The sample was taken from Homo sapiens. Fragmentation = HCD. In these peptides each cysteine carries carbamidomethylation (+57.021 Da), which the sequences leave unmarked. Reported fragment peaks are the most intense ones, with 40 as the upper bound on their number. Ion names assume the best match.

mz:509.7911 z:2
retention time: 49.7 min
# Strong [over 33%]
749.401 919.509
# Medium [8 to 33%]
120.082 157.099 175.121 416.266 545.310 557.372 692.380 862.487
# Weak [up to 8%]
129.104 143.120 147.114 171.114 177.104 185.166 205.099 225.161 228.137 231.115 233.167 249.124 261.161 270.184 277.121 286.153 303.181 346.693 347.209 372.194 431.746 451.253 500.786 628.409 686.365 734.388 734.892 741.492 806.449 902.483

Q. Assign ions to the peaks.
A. 749.401 [y6], 919.509 [y8], 692.380 [y5], 545.310 [y4], 862.487 [y7], 416.266 [y3], 120.082 [Imm-F], 175.121 [y1], 157.099 [b2], 143.120 [internal-GL-CO], 171.114 [internal-GL], 129.104 [a2], 249.124 [internal-FE-CO], 228.137 [internal-GLG], 303.181 [y2], 277.121 [internal-FE], 451.253 [y8-H2O(2+)], 177.104 [internal-GF-CO], 500.786 [p-H2O(2+)], 270.184 [b3], 431.746 [y7(2+)], 205.099 [internal-GF], 902.483 [y8-NH3], 286.153 [y2-NH3], 346.693 [y5(2+)]

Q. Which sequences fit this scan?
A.
- VGLGFELQR, 0.99

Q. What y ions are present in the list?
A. y1, y2, y3, y4, y5, y6, y7 and y8.

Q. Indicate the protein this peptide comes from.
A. L-aminoadipate-semialdehyde dehydrogenase-phosphopantetheinyl transferase (AASDHPPT, Q9NRN7), residues 189 to 197.